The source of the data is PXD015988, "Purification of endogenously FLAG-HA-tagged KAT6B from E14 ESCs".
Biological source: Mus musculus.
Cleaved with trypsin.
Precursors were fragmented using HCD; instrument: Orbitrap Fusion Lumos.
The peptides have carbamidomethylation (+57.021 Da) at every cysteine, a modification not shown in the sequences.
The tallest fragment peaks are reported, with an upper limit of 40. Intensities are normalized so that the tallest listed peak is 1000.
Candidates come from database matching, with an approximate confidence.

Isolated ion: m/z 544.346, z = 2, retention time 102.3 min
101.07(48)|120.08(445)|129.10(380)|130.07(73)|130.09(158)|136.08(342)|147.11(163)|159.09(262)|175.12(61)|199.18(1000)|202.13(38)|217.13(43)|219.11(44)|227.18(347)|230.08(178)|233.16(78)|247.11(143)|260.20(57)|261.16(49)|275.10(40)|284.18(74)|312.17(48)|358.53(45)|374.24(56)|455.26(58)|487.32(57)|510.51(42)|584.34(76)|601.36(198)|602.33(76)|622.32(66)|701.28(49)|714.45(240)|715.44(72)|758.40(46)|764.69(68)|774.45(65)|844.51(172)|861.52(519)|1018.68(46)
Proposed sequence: LIFLQNVIK
Posterior probability: 99%
Chemical formula: C53H90N12O12; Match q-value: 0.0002; Source protein: Integrator complex subunit 6 (Ints6, Q6PCM2); Protein positions: 841-849; Neutral mass: 1086.677 Da; Order not fixed by the main ion series: Q5-V7
Peak assignments:
m/z 147.11: y1 +K
m/z 260.20: y2 +I
m/z 601.36: y5 +QNV
m/z 714.45: y6 +L
m/z 861.52: y7 +F
m/z 227.18: b2 +LI
m/z 374.24: b3 +F
m/z 487.32: b4 +L
m/z 129.10: y1-H2O
m/z 130.09: y1-NH3
m/z 584.34: y5-NH3
m/z 199.18: a2
m/z 233.16: int. IF-CO
m/z 261.16: int. IF
m/z 455.26: int. LQNV
m/z 101.07: Imm-Q
m/z 120.08: Imm-F